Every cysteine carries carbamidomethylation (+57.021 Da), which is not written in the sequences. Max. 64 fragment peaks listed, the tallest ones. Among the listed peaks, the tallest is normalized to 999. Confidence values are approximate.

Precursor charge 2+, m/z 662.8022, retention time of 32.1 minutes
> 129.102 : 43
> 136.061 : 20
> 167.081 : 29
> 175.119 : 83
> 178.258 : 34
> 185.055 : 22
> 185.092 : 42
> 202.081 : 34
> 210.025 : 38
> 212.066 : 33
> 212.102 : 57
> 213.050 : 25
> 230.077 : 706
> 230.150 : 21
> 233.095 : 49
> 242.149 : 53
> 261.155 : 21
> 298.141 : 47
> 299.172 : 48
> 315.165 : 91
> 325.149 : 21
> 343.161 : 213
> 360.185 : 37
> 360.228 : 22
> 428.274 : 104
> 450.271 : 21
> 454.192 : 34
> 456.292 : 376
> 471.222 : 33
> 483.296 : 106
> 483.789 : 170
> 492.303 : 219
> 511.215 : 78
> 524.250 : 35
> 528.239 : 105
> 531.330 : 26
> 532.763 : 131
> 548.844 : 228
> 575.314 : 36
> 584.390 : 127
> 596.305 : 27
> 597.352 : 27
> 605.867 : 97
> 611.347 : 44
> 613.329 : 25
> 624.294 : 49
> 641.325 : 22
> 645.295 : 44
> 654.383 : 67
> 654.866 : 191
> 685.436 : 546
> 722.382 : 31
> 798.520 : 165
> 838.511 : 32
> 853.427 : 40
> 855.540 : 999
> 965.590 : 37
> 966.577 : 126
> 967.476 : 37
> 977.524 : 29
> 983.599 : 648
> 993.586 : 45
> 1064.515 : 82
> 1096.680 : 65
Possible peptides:
1) EMPNMFGKENK - strong
Modified residues: none
Theoretical neutral mass: 1323.5951 Da
Explained intensity: 7%
Backbone bonds with an ion: 6 of 10
Source protein: EH domain-containing protein 4 (Ehd4, Q9EQP2)
Protein's organism: Mus musculus
Order not shown by the fragments: E1-M2, G7-E9, N10-K11
Explained peaks: 129.102 = y1-18 | 233.095 = a2 | 261.155 = y2 | 524.250 = y9-17^2+ | 532.763 = y9^2+ | 575.314 = y5 | 722.382 = y6 | 853.427 = y7 | 967.476 = y8 | 1064.515 = y9

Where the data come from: Source species: Mus musculus. Conditions of this sample: material: kidney; time: adult; extract: 80S ribosome (monosome) proteins. The digestion used trypsin. MS instrument: Orbitrap Fusion Lumos | fragmentation: HCD.